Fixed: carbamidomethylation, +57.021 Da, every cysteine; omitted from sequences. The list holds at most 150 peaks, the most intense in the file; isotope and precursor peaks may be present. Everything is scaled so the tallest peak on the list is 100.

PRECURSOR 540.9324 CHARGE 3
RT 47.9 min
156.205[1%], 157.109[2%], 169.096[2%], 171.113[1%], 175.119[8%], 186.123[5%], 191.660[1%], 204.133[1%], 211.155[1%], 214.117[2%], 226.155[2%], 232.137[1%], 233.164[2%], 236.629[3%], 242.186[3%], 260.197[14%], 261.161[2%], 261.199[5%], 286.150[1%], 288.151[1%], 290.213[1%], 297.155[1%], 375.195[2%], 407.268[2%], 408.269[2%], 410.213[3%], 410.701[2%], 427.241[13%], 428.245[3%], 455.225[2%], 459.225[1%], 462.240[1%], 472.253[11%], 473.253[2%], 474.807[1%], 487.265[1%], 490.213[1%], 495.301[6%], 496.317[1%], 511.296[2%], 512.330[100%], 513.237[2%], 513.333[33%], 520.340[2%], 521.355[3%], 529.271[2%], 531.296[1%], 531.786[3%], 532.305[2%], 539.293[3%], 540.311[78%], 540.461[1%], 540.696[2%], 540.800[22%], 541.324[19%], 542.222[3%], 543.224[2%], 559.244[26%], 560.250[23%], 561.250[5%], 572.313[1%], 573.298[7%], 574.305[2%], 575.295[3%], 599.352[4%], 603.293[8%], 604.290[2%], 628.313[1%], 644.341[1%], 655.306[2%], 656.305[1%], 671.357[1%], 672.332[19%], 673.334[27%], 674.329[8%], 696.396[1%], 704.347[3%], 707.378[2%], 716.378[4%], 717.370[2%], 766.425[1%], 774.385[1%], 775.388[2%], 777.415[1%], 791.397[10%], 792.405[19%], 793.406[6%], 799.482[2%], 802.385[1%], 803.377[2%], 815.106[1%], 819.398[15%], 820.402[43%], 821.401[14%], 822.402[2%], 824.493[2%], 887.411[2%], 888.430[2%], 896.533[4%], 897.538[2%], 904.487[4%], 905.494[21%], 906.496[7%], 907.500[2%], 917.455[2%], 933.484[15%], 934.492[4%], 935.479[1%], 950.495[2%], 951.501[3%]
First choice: RM(ox)EGIINSMTPAER (probable, 90%)
Modified residues: oxidation on M2; Molecular formula: C65H113N21O23S2; Error: -0.4 ppm; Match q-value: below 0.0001; Protein match: Signal recognition particle protein (ffh, Q1LIR0); Measured neutral mass: 1619.775 Da
Identified fragments: 157.109: y1-H2O; 175.119: y1; 236.629: y4^2+; 286.150: y2-H2O; 375.195: y3; 455.225: y4-NH3; 459.225: b8^2+; 472.253: y4; 473.253: y4 M+1; 490.213: b4; 539.293: b5-CH4SO; 573.298: y5; 574.305: y5 M+1; 575.295: a5; 603.293: b5; 704.347: y6; 716.378: b6; 766.425: b7-CH4SO; 887.411: y8-H2O; 917.455: b8

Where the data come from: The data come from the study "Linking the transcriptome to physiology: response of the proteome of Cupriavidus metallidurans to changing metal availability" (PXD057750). The sample originates from Cupriavidus metallidurans CH34. The peptides result from digestion with trypsin. Mass spectrometer Orbitrap Exploris 480, fragmentation HCD.